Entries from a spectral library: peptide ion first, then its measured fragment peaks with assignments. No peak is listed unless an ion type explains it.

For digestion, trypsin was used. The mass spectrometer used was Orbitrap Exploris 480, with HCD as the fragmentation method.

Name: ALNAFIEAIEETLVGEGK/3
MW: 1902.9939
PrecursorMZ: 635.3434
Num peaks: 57
102.056 38 E immonium
120.081 16 F immonium
129.103 6 y1-H2O
147.114 4 y1
157.135 68 a2
158.094 5 internal NA-CO
185.130 26 b2
186.089 10 internal NA
186.125 4 y2-H2O
187.146 7 internal TL-CO
201.089 4 internal EA
204.136 41 y2
213.088 4 internal ET-H2O
215.141 9 internal TL
219.116 4 internal AF
231.099 5 internal ET
233.167 8 internal FI-CO
241.083 5 internal EE-H2O
243.135 15 internal IE
259.094 10 internal EE
261.161 5 internal FI
299.173 26 b3
314.173 9 internal IEA
315.171 9 y3-H2O
332.199 3 internal AFI
333.155 22 internal NAF
342.217 5 a4
370.211 22 b4
372.189 5 y4-H2O
390.201 100 y4
446.242 6 internal LNAF
461.241 8 internal AFIE
473.227 4 internal IEET
489.270 88 y5
500.258 11 b5-NH3
517.280 25 b5
602.356 40 y6
613.338 4 b6-NH3
685.388 5 y7-H2O
703.402 53 y7
731.410 4 a7
741.397 4 b7-H2O
742.381 9 b7-NH3
759.406 24 b7
813.417 17 b8-NH3
814.435 18 y8-H2O
830.444 31 b8
832.445 55 y8
943.484 28 y9-H2O
961.491 76 y9
1056.560 5 y10-H2O
1072.571 5 b10
1074.567 16 y10
1127.592 6 y11-H2O
1256.653 5 y12-H2O
1274.653 11 y12
1387.728 4 y13
Confidence: 99%

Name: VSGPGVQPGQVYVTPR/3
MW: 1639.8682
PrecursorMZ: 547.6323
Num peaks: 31
101.072 17 Q immonium
136.077 25 Y immonium
159.114 9 a2
175.120 21 y1
187.109 37 b2
212.105 16 internal GPG
226.120 6 b3-H2O
255.147 8 y2-NH3
272.173 10 y2
283.142 23 internal QPG
318.177 6 y5++
373.223 21 y3
380.196 12 b5-H2O
382.210 14 internal PGVQ
398.207 17 b5
454.277 7 y4-H2O
469.283 7 a6
472.289 35 y4
497.275 17 b6
500.272 11 y9-NH3++
508.787 8 y9++
541.950 7 prec-NH3+++
563.808 11 y10-H2O++
607.322 7 b7-H2O
625.332 19 b7
635.354 100 y5
734.419 36 y6
862.482 7 y7
907.468 12 b10
919.514 8 y8
1016.556 21 y9
Confidence: 99%

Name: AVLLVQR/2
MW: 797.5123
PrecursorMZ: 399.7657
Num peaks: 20
143.119 64 a2
158.093 1 y1-NH3
171.114 32 b2
175.120 12 y1
185.165 4 internal VL-CO
199.182 11 internal LL-CO
213.161 2 internal VL
227.177 6 internal LL
228.136 1 internal VQ
284.199 9 b3
286.153 7 y2-NH3
303.179 8 y2
314.712 2 y5++
326.248 1 internal VLL
385.224 3 y3-NH3
402.248 39 y3
498.307 2 y4-NH3
515.332 55 y4
611.390 2 y5-NH3
628.417 100 y5
Confidence: 95%